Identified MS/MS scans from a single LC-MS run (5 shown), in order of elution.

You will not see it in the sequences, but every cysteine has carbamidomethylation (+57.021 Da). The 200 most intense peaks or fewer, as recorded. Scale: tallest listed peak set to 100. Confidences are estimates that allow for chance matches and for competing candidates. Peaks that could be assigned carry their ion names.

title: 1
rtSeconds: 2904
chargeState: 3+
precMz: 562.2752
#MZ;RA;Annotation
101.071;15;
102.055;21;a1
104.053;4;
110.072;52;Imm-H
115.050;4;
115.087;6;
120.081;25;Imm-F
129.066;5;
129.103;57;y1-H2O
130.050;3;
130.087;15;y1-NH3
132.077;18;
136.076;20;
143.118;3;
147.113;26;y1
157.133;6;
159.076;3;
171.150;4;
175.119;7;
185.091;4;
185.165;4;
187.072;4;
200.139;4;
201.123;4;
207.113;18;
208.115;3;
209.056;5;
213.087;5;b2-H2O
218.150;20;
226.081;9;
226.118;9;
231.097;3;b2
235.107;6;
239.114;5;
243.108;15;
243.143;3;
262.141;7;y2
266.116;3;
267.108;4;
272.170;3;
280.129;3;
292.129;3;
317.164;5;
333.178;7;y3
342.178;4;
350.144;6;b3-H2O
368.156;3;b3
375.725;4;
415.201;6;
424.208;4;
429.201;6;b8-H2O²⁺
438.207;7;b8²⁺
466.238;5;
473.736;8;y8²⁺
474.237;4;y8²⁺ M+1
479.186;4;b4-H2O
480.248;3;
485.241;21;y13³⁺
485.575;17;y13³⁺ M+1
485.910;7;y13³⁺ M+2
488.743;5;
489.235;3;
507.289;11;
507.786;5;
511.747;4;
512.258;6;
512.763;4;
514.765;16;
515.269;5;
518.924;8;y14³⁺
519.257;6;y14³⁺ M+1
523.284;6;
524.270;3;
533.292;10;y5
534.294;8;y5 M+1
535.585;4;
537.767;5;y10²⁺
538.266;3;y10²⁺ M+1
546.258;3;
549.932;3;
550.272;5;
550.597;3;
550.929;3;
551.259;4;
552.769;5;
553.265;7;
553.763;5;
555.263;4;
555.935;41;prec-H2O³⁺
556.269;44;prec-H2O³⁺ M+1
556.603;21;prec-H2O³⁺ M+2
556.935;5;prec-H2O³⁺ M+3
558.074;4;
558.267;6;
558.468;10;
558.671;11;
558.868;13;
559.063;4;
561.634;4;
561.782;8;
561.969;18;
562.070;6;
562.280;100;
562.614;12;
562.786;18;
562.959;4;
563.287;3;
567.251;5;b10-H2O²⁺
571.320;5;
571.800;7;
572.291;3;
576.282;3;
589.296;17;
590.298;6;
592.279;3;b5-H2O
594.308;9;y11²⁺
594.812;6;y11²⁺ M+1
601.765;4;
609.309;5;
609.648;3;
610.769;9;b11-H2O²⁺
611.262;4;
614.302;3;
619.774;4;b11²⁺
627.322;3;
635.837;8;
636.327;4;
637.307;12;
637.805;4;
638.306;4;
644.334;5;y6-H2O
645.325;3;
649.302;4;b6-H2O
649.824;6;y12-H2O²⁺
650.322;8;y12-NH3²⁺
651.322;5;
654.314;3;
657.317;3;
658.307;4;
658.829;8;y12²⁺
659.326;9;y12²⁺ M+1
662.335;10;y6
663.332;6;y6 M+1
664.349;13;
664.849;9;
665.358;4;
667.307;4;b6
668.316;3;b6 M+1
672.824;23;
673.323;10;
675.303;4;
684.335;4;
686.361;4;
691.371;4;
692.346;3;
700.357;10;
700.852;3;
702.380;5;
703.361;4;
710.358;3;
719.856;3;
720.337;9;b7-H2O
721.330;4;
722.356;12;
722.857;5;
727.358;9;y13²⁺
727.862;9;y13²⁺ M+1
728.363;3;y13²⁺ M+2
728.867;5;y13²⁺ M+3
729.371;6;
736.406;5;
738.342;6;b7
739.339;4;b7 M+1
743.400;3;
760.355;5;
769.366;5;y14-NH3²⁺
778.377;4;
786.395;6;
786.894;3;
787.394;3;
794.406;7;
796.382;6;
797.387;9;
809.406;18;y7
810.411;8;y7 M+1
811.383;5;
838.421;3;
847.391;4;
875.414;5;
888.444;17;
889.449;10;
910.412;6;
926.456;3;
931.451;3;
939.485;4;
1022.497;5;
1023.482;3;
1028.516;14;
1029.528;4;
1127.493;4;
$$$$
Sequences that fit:
* ETHELGAHFESLADK isolated at M+1, 0.99
Formula: C73H110N20O26
Monoisotopic mass: 1682.7900 Da
Bond coverage: 14 of 14
Precursor neutral mass: 1683.804 Da (M+1 peak)

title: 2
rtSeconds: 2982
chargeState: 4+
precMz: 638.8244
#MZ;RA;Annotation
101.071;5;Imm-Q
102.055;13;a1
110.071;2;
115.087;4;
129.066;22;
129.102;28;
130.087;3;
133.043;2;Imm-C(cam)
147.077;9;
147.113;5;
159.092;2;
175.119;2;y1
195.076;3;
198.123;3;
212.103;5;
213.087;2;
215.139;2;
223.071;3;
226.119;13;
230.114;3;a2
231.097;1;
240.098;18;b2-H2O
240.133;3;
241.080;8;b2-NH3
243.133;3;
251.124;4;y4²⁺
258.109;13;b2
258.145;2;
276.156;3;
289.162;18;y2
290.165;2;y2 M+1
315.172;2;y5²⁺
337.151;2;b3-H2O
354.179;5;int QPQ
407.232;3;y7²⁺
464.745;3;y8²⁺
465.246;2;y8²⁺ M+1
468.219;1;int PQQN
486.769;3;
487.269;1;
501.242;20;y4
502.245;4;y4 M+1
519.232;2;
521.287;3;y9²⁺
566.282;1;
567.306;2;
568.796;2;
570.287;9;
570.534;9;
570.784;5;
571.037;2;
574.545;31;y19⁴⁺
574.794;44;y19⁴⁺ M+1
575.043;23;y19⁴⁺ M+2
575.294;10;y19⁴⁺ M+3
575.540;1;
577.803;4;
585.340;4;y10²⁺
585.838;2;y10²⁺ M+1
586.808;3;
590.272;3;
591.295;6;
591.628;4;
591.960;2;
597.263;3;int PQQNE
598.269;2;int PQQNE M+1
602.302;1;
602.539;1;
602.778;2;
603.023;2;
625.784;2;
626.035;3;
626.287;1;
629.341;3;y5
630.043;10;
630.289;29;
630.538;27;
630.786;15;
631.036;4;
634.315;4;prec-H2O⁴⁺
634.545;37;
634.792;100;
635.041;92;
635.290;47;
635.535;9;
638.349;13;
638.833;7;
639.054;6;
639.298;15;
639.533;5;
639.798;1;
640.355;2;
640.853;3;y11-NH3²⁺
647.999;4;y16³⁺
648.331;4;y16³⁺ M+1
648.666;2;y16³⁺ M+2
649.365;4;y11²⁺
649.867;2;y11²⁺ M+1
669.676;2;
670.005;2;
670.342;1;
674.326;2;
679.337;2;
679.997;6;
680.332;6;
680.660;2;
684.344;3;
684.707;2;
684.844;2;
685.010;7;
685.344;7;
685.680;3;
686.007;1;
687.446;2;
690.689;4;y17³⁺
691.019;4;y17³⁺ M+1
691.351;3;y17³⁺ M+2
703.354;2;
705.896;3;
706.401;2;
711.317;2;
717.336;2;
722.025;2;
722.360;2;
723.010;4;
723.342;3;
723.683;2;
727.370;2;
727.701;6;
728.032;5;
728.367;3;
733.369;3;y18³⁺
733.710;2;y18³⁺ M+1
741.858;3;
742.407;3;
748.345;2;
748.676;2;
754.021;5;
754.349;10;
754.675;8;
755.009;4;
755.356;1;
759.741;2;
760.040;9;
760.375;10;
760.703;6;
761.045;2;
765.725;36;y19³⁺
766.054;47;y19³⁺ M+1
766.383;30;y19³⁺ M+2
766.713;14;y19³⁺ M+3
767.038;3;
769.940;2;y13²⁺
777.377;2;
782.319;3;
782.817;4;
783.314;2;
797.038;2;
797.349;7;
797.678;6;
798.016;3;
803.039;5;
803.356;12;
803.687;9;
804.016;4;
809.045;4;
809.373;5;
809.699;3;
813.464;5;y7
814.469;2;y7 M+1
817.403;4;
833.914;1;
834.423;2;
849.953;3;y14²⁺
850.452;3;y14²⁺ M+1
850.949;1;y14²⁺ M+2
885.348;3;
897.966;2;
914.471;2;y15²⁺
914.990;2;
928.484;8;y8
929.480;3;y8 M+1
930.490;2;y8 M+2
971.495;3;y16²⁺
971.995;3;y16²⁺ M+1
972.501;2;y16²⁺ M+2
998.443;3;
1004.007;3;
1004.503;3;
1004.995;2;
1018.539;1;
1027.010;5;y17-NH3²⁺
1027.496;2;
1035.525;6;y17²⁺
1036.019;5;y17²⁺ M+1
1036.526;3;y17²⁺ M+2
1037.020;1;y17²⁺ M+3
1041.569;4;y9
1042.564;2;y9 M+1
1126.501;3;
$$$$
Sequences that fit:
* EQPQQNECQIQKLN(deam)ALKPDNR, 0.99
Formula: C105H174N34O38S
Monoisotopic mass: 2551.2449 Da
Bond coverage: 16 of 20
Precursor neutral mass: 2551.268 Da

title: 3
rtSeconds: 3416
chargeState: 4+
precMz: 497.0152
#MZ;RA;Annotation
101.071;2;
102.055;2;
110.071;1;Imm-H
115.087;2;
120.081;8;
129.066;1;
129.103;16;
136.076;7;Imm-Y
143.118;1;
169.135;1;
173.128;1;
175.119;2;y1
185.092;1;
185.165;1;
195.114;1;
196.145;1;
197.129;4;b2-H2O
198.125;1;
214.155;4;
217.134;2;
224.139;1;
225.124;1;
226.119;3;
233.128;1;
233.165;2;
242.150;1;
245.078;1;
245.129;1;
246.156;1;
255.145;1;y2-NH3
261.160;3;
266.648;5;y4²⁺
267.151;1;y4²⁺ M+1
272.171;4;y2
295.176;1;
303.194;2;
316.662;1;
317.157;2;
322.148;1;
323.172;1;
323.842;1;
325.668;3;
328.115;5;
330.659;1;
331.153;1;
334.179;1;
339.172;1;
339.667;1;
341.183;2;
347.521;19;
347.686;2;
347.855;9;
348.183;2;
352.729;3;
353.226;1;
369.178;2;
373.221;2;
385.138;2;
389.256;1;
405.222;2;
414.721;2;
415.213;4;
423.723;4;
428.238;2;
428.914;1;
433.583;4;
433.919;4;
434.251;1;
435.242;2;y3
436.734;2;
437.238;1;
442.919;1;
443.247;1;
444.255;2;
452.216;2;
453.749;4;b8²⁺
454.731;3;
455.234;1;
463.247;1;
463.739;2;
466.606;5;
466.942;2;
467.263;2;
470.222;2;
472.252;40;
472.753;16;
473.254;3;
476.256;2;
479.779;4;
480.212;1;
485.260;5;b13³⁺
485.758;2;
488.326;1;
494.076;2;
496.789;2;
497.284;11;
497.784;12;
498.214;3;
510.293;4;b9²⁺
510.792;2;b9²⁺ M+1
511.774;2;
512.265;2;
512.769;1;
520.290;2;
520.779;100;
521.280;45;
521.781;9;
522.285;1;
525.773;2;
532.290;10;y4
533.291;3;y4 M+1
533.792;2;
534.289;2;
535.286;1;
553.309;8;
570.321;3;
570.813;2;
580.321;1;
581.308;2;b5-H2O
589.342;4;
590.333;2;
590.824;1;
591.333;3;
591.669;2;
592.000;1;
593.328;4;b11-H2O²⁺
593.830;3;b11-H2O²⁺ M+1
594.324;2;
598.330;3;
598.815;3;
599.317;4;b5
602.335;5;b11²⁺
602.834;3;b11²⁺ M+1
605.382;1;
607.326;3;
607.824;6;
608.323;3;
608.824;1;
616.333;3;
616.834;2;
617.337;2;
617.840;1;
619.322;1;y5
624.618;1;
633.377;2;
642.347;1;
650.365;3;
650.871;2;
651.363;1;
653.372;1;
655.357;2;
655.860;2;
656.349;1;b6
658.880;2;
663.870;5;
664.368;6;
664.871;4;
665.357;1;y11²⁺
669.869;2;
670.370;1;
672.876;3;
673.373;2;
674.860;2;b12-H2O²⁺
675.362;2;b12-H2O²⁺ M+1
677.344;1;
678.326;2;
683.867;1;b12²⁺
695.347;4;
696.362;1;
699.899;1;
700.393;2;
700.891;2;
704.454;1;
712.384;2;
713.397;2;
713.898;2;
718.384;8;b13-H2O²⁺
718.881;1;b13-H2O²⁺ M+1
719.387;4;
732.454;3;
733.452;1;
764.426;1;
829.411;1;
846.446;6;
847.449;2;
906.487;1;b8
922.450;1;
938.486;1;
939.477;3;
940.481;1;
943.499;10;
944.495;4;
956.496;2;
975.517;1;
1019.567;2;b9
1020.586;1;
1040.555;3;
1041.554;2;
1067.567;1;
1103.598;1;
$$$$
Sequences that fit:
* TLNRNGLHLPSYSPYPR, 0.99
Formula: C89H137N27O25
Monoisotopic mass: 1984.0279 Da
Bond coverage: 10 of 16
Precursor neutral mass: 1984.032 Da

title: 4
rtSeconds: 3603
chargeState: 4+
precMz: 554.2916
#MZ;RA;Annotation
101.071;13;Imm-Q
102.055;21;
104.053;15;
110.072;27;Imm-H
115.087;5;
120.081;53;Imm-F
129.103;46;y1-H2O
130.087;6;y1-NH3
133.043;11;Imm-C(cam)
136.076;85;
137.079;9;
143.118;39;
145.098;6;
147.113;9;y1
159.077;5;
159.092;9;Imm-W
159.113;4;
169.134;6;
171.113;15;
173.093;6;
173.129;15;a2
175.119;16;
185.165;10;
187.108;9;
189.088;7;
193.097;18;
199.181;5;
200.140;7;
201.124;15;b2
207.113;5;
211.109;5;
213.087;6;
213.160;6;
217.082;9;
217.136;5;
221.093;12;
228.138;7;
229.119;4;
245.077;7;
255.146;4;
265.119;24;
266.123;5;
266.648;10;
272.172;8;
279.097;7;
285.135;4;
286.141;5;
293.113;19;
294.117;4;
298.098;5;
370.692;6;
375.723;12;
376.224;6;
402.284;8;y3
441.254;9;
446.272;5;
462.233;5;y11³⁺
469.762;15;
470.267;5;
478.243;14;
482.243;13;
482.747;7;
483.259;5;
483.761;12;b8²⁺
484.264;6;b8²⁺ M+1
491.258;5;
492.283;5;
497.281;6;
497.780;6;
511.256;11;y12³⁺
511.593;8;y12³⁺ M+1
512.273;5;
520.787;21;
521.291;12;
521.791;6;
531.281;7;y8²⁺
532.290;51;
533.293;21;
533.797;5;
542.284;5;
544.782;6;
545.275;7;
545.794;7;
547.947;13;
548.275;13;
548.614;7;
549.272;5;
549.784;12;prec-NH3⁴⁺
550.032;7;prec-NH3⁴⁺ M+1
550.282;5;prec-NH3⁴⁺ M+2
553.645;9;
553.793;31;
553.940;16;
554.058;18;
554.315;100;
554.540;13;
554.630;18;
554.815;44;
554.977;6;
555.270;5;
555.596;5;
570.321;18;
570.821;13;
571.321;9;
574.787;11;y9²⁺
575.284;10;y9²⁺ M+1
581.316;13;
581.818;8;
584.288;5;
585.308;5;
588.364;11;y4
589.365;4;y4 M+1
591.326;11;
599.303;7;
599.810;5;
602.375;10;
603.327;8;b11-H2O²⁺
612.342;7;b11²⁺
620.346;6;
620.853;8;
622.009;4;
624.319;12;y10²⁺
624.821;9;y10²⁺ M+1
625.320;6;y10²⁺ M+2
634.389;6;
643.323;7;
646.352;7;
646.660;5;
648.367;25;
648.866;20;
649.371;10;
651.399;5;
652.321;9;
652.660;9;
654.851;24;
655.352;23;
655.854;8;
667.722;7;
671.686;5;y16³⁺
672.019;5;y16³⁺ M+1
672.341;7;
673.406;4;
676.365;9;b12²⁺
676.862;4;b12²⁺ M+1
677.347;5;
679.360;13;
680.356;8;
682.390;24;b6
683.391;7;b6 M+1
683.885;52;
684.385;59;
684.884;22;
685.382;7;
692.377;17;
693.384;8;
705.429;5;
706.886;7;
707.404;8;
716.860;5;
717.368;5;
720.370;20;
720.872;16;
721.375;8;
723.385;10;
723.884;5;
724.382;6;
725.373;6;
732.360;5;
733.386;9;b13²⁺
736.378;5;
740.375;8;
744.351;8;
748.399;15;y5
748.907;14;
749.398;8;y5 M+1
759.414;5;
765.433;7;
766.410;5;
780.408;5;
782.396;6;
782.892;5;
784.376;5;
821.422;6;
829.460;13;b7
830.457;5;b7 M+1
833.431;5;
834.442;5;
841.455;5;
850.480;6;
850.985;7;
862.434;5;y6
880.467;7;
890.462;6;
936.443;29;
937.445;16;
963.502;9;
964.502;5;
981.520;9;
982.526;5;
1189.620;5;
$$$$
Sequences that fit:
* SLLRPDFHVSAQNCWVRK isolated at M+1, 0.99
Formula: C98H153N31O26S
Monoisotopic mass: 2212.1324 Da
Bond coverage: 12 of 17
Precursor neutral mass: 2213.137 Da (M+1 peak)

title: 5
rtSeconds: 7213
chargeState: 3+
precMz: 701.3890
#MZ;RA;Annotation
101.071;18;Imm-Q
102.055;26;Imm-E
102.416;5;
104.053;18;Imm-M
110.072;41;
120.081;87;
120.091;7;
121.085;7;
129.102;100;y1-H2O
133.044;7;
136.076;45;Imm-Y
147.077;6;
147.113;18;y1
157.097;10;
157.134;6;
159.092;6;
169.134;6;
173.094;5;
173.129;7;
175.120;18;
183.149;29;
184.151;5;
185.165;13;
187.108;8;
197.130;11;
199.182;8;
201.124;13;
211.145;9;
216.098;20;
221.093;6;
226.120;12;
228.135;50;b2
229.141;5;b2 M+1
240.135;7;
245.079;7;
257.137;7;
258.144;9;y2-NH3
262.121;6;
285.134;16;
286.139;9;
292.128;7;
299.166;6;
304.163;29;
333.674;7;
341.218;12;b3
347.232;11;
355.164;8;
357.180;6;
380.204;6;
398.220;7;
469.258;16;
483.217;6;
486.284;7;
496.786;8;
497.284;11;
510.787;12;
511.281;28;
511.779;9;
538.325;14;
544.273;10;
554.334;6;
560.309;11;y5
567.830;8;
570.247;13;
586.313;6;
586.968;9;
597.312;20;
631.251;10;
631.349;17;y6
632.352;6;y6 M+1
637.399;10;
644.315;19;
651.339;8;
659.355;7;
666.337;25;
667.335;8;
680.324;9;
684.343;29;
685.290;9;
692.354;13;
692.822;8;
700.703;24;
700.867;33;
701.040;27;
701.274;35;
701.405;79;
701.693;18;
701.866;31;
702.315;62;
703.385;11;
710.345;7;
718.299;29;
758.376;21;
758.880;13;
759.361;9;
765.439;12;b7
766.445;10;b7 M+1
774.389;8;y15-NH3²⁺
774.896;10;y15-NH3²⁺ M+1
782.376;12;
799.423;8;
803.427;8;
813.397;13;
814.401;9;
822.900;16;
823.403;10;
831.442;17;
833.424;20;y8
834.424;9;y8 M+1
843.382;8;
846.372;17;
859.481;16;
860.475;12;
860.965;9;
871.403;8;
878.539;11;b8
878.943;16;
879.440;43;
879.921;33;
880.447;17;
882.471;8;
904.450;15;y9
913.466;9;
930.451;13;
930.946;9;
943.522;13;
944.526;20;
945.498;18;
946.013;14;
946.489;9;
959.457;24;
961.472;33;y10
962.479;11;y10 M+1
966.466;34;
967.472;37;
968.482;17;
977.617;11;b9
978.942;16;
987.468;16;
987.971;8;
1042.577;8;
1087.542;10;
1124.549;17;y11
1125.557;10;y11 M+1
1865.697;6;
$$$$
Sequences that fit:
* INIPVVELVYGAMAAADVQK isolated at M+1, 0.99
Formula: C95H157N23O28S
Monoisotopic mass: 2100.1289 Da
Bond coverage: 11 of 19
Precursor neutral mass: 2101.145 Da (M+1 peak)

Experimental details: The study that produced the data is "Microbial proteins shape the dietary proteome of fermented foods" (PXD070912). Experimental condition: material: tempeh; extract: SDS lysate, S-Trap tryptic peptides. Protein cleavage by trypsin. Instrument and fragmentation method: Orbitrap Exploris 480, HCD.